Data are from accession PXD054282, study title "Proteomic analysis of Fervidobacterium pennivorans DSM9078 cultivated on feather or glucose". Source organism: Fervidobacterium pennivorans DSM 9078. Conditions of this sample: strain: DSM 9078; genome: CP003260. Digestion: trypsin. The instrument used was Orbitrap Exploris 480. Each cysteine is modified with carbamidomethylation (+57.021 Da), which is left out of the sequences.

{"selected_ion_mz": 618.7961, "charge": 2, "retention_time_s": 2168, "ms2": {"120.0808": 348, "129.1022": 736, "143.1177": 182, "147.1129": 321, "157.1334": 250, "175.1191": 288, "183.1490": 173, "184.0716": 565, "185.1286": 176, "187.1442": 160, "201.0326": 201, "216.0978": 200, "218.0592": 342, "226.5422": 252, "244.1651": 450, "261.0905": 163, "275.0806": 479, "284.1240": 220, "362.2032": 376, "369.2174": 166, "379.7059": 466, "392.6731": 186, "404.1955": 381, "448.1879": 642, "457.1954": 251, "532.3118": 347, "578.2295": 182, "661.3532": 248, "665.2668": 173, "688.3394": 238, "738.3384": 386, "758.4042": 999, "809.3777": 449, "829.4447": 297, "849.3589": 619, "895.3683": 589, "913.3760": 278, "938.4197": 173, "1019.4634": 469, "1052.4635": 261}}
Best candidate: LANEASEFAER (99%)
Precursor error: -0.5 ppm; From protein: Methyl-accepting chemotaxis protein (Ferpe_1479, H9UDF5); Position in protein: 545-555; Precursor neutral mass: 1235.578 Da
Marked peaks: 120.0808 is imm(F), 157.1334 is a2, 175.1191 is y1, 185.1286 is b2, 738.3384 is y6, 809.3777 is y7, 938.4197 is y8, 1052.4635 is y9
Further peaks fit a co-eluting peptide: STDHHSFTIAPEGISQK [z=3] - 147.1129 is y1, 362.2032 is y3, 532.3118 is y5, 578.2295 is b5, 661.3532 is y6, 665.2668 is b6, 758.4042 is y7, 829.4447 is y8, 913.3760 is b8